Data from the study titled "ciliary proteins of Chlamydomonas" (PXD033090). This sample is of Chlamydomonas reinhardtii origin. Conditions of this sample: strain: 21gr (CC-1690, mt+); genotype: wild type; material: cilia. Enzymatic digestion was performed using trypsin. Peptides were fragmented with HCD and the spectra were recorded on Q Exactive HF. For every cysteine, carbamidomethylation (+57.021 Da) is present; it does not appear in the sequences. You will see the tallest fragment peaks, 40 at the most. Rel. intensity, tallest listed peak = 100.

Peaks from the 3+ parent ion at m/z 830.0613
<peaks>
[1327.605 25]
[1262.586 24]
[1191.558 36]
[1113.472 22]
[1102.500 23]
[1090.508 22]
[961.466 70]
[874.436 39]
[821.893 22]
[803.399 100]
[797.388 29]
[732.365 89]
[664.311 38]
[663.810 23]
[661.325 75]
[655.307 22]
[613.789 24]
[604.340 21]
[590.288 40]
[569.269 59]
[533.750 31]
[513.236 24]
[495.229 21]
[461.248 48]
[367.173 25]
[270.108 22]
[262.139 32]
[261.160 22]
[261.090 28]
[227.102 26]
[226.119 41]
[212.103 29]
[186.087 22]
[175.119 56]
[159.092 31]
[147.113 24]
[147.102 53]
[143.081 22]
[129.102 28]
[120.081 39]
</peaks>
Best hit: GAGAGAGAAAAAAESAAATESAAAAESQAR, 99%
Molecular formula: C98H162N34O42; Monoisotopic mass: 2487.1586 Da; Error: +1.4 ppm; Share of listed intensity explained: 53%; Cleavages seen: 15 of 29; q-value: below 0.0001; Protein match: Uncharacterized protein (CHLRE_15g636600v5, A0A2K3CWI5); Protein positions: 95-124; Protein's organism: Chlamydomonas reinhardtii; Precursor neutral mass: 2487.162 Da; Order taken from the database: G1-G3, A4-A8, A13-A17, S27-A29
Interpreted peaks: 143.081 is AA internal; 175.119 is y1; 186.087 is b3; 367.173 is b6-H2O; 461.248 is y4; 495.229 is b8-H2O; 513.236 is b8; 590.288 is y5; 655.307 is b10; 661.325 is y6; 732.365 is y7; 797.388 is b12; 803.399 is y8; 874.436 is y9; 961.466 is y10; 1090.508 is y11; 1191.558 is y12; 1262.586 is y13